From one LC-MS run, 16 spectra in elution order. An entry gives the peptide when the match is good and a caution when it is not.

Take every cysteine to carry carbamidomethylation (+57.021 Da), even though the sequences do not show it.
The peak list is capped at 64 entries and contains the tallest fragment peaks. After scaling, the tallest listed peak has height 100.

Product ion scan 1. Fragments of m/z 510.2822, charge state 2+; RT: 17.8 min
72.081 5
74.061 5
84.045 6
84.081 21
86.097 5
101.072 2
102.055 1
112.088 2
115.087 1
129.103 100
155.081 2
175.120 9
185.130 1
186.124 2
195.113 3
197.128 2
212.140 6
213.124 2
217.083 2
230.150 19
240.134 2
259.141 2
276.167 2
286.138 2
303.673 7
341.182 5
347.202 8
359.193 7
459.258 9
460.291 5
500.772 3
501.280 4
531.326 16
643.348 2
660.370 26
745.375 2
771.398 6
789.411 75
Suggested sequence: TKEEALATR with an M+1 precursor [confident]
Explained peaks: {"74.061": "a1", "84.045": "imm. E-H2O", "84.081": "imm. K-NH3", "86.097": "imm. L/I", "102.055": "imm. E", "112.088": "imm. R-NH3", "175.120": "y1", "185.130": "int AL", "212.140": "b2-H2O", "213.124": "b2-NH3", "230.150": "b2", "259.141": "y2-NH3", "276.167": "y2", "341.182": "b3-H2O", "347.202": "y3", "359.193": "b3", "459.258": "y8++", "460.291": "y4", "500.772": "precursor-H2O++", "531.326": "y5", "643.348": "y6-NH3", "660.370": "y6", "771.398": "y7-H2O", "789.411": "y7"}

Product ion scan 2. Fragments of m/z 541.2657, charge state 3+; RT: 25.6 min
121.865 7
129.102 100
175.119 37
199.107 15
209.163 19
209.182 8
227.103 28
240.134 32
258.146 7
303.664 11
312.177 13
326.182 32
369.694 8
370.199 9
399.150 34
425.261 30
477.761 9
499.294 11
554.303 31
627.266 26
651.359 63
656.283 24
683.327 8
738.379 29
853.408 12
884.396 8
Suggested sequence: no reliable match

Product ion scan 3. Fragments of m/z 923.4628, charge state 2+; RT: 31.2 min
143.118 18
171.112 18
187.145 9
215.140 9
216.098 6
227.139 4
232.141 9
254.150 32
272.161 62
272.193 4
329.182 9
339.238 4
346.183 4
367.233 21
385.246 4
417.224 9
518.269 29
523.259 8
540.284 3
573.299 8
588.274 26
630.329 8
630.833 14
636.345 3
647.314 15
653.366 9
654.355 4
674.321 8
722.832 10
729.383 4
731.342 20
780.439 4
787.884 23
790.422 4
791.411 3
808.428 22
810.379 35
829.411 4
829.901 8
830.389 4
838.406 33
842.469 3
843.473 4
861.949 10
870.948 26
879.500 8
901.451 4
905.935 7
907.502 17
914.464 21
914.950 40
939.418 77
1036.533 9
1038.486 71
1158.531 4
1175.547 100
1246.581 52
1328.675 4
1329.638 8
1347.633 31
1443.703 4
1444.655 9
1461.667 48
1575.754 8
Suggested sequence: no confident match

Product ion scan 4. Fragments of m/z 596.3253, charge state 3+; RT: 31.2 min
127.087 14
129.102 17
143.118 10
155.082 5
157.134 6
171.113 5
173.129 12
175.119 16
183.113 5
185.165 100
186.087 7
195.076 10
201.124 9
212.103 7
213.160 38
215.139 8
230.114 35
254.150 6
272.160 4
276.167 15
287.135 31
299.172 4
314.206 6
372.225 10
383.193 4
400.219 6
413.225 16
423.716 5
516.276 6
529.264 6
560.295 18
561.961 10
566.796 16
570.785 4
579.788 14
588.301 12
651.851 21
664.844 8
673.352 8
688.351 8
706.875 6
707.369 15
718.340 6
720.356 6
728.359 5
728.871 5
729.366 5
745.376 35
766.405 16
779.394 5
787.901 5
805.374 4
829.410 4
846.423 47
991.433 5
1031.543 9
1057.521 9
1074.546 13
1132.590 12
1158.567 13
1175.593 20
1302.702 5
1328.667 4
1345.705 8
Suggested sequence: VITQGITGK(carb)TGQFHTR [probable]
Explained peaks: {"143.118": "int GI-CO", "171.113": "int GI", "175.119": "y1", "185.165": "a2", "186.087": "int QG", "212.103": "int TQ-H2O", "213.160": "b2", "215.139": "int IT", "230.114": "int TQ", "254.150": "int GIT-H2O", "272.160": "int GIT", "276.167": "y2", "287.135": "int TQG", "299.172": "int QGI", "314.206": "b3", "400.219": "int ITQG", "413.225": "y3", "423.716": "y7++", "529.264": "y9-NH3++", "560.295": "y4", "579.788": "y10-NH3++", "588.301": "y10++", "664.844": "y12-NH3++", "673.352": "y12++", "688.351": "y5", "728.871": "y13-NH3++", "729.366": "y13-NH3++ isotope", "745.376": "y6", "779.394": "y14-NH3++", "787.901": "y14++", "846.423": "y7", "1057.521": "y9-NH3", "1074.546": "y9", "1158.567": "y10-NH3", "1175.593": "y10", "1328.667": "y12-NH3", "1345.705": "y12"}

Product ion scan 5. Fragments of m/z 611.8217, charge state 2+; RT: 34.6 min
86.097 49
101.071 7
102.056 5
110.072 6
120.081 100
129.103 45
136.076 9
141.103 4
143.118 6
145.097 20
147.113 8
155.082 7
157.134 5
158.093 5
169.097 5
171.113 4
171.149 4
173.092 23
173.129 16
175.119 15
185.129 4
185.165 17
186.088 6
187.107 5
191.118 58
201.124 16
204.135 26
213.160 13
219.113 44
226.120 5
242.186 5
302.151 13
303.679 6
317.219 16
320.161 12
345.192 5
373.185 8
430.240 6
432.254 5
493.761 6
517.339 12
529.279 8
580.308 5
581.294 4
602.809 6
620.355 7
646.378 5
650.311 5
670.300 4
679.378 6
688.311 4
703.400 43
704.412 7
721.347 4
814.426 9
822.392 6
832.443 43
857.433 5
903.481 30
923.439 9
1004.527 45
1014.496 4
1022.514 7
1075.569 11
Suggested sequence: no peptide assigned

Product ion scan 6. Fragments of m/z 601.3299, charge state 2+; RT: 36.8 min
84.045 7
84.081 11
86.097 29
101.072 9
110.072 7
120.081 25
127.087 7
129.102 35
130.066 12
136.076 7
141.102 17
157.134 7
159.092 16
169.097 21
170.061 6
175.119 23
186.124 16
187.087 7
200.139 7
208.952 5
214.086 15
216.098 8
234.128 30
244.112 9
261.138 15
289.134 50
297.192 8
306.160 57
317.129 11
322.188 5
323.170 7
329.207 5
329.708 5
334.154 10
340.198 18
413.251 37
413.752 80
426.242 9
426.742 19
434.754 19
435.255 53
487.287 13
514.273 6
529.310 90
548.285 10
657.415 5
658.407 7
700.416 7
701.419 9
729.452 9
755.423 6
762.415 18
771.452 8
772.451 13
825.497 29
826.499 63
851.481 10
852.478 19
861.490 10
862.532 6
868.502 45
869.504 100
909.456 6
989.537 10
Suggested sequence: WFPAK(carb)PASVR [likely]
Explained peaks: {"120.081": "imm. F", "159.092": "imm. W", "175.119": "y1", "306.160": "a2", "334.154": "b2", "340.198": "int PAK(carb)", "426.242": "y8-NH3++", "434.754": "y8++", "514.273": "b9++", "529.310": "y5", "700.416": "y6", "771.452": "y7", "851.481": "y8-NH3", "868.502": "y8"}

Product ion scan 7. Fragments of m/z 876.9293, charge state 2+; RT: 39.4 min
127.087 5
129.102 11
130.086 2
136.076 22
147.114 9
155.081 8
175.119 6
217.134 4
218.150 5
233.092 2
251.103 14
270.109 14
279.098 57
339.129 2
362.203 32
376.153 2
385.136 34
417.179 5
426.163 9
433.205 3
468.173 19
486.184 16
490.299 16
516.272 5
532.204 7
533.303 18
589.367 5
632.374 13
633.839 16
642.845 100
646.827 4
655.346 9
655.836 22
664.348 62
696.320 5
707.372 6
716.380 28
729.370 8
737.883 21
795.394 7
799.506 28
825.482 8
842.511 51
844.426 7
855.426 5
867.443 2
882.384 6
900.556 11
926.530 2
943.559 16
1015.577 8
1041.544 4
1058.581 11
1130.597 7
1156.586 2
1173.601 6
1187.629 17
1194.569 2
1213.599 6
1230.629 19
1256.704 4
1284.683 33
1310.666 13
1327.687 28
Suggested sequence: YDFPGDDTPIVK(carb)GSAK [likely]
Explained peaks: {"127.087": "int PG-CO", "129.102": "y1-H2O", "130.086": "y1-NH3", "136.076": "imm. Y", "147.114": "y1", "155.081": "int PG", "218.150": "y2", "251.103": "a2", "270.109": "int PGD", "279.098": "b2", "362.203": "y4", "385.136": "int PGDD", "417.179": "int DFPG", "426.163": "b3", "486.184": "int PGDDT", "516.272": "y5-NH3", "533.303": "y5", "632.374": "y6", "655.346": "y13-H2O++", "655.836": "y13-NH3++", "664.348": "y13++", "696.320": "b12++", "729.370": "y14-NH3++", "737.883": "y14++", "795.394": "y15++", "825.482": "y8-NH3", "842.511": "y8", "926.530": "y9-NH3", "943.559": "y9", "1058.581": "y10", "1156.586": "y11-NH3", "1173.601": "y11", "1213.599": "y12-NH3", "1230.629": "y12", "1310.666": "y13-NH3", "1327.687": "y13"}

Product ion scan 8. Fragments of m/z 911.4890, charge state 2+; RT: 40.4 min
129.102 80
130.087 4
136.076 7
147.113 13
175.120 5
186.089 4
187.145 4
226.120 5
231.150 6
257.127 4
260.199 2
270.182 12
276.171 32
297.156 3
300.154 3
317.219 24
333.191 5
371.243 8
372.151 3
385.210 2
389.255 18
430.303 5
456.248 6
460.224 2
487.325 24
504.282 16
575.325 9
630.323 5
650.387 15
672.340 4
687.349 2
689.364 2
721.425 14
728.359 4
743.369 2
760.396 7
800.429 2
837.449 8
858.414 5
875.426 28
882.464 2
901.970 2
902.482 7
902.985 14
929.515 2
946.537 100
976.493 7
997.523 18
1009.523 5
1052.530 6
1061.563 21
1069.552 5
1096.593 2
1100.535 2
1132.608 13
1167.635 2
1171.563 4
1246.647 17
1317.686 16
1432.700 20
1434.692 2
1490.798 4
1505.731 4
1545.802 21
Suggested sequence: FKLDANADPQAYGIGIK with an M+1 precursor [confident]
Explained peaks: {"129.102": "y1-H2O", "130.087": "y1-NH3", "136.076": "imm. Y", "147.113": "y1", "186.089": "int AN", "226.120": "int PQ", "257.127": "int ANA", "260.199": "y2", "276.171": "b2", "297.156": "int PQA", "300.154": "int LDA", "317.219": "y3", "371.243": "b3-H2O", "372.151": "int DANA", "389.255": "b3", "430.303": "y4", "487.325": "y5", "504.282": "b4", "575.325": "b5", "630.323": "int PQAYGI", "650.387": "y6", "672.340": "b6-NH3", "689.364": "b6", "721.425": "y7", "743.369": "b7-NH3", "760.396": "b7", "837.449": "y16++", "875.426": "b8", "901.970": "precursor-H2O++", "929.515": "y9-NH3", "946.537": "y9", "1061.563": "y10", "1100.535": "b10", "1132.608": "y11", "1246.647": "y12", "1317.686": "y13", "1432.700": "y14", "1545.802": "y15"}

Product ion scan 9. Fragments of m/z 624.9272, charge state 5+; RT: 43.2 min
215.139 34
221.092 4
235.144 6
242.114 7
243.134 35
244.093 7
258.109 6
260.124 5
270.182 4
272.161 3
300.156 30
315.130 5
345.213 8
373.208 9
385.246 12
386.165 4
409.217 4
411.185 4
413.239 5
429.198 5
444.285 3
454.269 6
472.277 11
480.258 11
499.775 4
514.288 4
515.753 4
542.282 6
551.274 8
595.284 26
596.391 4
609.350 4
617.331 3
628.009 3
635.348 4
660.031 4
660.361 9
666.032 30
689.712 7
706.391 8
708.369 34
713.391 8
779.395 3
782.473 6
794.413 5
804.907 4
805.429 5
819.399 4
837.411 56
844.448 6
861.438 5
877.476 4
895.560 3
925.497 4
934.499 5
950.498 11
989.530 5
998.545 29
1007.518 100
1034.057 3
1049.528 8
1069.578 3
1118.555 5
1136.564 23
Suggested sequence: unidentified

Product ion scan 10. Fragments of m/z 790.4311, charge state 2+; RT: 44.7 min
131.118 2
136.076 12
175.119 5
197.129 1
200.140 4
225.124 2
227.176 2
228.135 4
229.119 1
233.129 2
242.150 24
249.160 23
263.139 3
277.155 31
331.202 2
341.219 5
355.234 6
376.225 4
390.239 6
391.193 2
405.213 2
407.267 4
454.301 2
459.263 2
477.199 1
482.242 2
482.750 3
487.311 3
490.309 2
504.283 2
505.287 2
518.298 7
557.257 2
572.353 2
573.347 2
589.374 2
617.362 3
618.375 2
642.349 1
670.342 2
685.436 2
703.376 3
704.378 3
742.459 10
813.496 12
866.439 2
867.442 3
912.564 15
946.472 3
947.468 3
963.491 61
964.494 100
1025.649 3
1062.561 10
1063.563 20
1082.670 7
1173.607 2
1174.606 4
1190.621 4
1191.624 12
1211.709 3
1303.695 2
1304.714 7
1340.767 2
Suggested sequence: YLLQVP(ox)FSELQAR [possible]
Explained peaks: {"136.076": "imm. Y", "175.119": "y1", "249.160": "a2", "277.155": "b2", "341.219": "int LQV", "355.234": "int LLQ", "390.239": "b3", "454.301": "int LLQV", "477.199": "int P(ox)FSE", "518.298": "b4", "589.374": "a5", "617.362": "b5", "703.376": "y6", "946.472": "y8-NH3", "963.491": "y8", "1062.561": "y9", "1190.621": "y10", "1303.695": "y11"}

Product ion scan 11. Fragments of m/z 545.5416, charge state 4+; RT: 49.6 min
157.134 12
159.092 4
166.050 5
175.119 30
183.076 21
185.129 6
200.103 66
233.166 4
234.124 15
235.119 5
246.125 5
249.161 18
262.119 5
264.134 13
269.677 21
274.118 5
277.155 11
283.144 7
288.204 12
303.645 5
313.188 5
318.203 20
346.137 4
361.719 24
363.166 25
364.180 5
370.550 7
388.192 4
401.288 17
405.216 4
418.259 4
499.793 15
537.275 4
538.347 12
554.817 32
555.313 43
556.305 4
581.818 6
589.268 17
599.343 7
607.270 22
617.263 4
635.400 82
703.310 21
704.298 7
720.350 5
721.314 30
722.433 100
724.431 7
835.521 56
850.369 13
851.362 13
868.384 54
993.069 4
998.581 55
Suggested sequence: NFKDESFIAQYLSPHLIR with an M+1 precursor [confident]
Explained peaks: {"157.134": "int IA-CO", "175.119": "y1", "185.129": "int IA", "200.103": "int AQ", "234.124": "a2", "235.119": "int PH", "249.161": "int YL-CO", "262.119": "b2", "269.677": "y4++", "277.155": "int YL", "288.204": "y2", "313.188": "int IAQ", "318.203": "y5++", "361.719": "y6++", "363.166": "int AQY", "401.288": "y3", "405.216": "int QYL", "418.259": "y7++", "499.793": "y8++", "538.347": "y4", "554.817": "y9-H2O++", "555.313": "y9-NH3++", "599.343": "y10++", "617.263": "b5-NH3", "635.400": "y5", "703.310": "b6-H2O", "720.350": "b12-NH3++", "721.314": "b6", "722.433": "y6", "835.521": "y7", "850.369": "b7-H2O", "851.362": "b7-NH3", "868.384": "b7", "998.581": "y8"}

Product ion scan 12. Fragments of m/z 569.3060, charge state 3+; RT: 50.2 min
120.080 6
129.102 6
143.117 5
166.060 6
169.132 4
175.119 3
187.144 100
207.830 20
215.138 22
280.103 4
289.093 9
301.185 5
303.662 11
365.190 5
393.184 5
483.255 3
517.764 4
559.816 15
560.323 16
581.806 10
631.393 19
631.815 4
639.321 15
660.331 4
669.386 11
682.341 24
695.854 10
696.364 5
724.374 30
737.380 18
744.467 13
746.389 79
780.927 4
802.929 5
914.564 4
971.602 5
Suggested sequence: TLTLDLATVAPSLAGPK with a calcium ion in place of two protons (+37.947 Da); the site is not settled [possible]
Explained peaks: {"129.102": "y1-H2O", "187.144": "a2", "215.138": "b2", "301.185": "y3", "639.321": "y13++", "669.386": "y7", "737.380": "y15-H2O++", "746.389": "y15++", "802.929": "y16++"}

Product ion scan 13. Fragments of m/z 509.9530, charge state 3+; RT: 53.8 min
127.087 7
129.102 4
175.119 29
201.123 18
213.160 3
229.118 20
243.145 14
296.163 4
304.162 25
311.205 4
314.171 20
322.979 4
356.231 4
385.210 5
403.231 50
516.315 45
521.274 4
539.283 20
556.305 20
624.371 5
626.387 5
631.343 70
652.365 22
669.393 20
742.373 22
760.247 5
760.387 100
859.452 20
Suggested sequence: AK(carb)LEALVEDLVER [likely]; else (carb)-AKLEALVEDLVER [unlikely]
The peaks do not settle the modification site.
Explained peaks for the first candidate: {"175.119": "y1", "201.123": "int VE-CO", "213.160": "int LV", "229.118": "int VE", "243.145": "b2", "296.163": "int LEA-H2O", "304.162": "y2", "314.171": "int LEA", "356.231": "b3", "403.231": "y3", "516.315": "y4", "539.283": "b5-NH3", "556.305": "b5", "631.343": "y5", "652.365": "b6-NH3", "669.393": "b6", "742.373": "y6-H2O", "760.387": "y6", "859.452": "y7"}

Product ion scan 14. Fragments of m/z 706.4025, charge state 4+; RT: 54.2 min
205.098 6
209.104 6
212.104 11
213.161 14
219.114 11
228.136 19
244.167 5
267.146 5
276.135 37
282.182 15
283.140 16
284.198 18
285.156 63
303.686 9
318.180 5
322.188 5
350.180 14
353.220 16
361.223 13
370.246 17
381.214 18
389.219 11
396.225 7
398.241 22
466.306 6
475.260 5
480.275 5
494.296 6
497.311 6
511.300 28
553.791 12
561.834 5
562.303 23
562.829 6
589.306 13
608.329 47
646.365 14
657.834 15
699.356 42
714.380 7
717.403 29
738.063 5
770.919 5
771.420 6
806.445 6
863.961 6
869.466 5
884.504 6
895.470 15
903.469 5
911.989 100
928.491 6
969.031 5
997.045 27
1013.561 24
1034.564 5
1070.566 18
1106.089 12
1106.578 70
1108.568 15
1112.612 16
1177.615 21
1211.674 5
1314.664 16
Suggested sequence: LNGLLVAFGLPNALLHAPNPVHSASAAR with an M+2 precursor [confident]
Explained peaks: {"205.098": "int FG", "209.104": "int HA", "212.104": "int PN", "213.161": "int LV", "219.114": "int AF", "228.136": "b2", "267.146": "b3-H2O", "276.135": "int AFG", "283.140": "int PNA", "284.198": "int GLL", "285.156": "b3", "318.180": "int VAF", "322.188": "int LHA", "350.180": "y7++", "370.246": "a4", "381.214": "b4-NH3", "389.219": "int AFGL", "396.225": "int LPNA", "398.241": "b4", "475.260": "y5", "494.296": "b5-NH3", "553.791": "y11++", "562.303": "y6", "589.306": "y12++", "608.329": "y18+++", "646.365": "int PNALLH", "657.834": "y13++", "699.356": "y7", "714.380": "y14++", "770.919": "y15++", "771.420": "y15++ isotope", "806.445": "y16++", "895.470": "y9", "903.469": "y18-NH3++", "911.989": "y18++", "997.045": "y20++", "1070.566": "y21++", "1106.089": "y22++", "1106.578": "y11", "1177.615": "y12", "1314.664": "y13"}

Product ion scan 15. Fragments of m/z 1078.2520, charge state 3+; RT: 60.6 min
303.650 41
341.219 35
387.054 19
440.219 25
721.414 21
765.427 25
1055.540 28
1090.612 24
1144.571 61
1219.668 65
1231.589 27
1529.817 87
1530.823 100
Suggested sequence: AAFPGTTLTGEANLLIMPNVEAANIAYNLLK with an M+2 precursor [possible]
Explained peaks: {"341.219": "int NLL", "721.414": "y6", "765.427": "y14++", "1090.612": "y10", "1219.668": "y11", "1231.589": "b13", "1529.817": "y14", "1530.823": "y14 isotope"}

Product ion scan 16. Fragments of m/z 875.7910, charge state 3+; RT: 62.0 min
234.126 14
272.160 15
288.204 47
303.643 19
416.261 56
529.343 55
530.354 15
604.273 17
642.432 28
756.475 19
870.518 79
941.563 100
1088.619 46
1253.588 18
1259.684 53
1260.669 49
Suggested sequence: TAISNFFSNLGDLGNMANNLLQLR with an M+2 precursor [likely]
Explained peaks: {"272.160": "int AIS", "288.204": "y2", "416.261": "y3", "529.343": "y4", "642.432": "y5", "756.475": "y6", "870.518": "y7", "941.563": "y8"}

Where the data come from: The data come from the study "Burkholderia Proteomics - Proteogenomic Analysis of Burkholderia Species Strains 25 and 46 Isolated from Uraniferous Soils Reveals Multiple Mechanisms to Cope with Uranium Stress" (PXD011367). Organism: Burkholderia sp. H5.7(2011). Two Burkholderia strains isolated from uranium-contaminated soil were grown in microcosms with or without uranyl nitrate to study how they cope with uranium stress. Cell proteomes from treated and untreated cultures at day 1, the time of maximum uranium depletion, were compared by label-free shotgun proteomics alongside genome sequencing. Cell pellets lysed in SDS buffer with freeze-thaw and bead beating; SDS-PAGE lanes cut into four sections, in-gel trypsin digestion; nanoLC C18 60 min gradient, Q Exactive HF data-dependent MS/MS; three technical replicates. Experimental condition: strain: SRS-46; genome: SAMN08567954; material: cells; treatment: untreated (no uranium); dose: 0 µM uranium; time: 1 day; medium: 4 M medium with 0.04% yeast extract. The digesting enzyme was trypsin.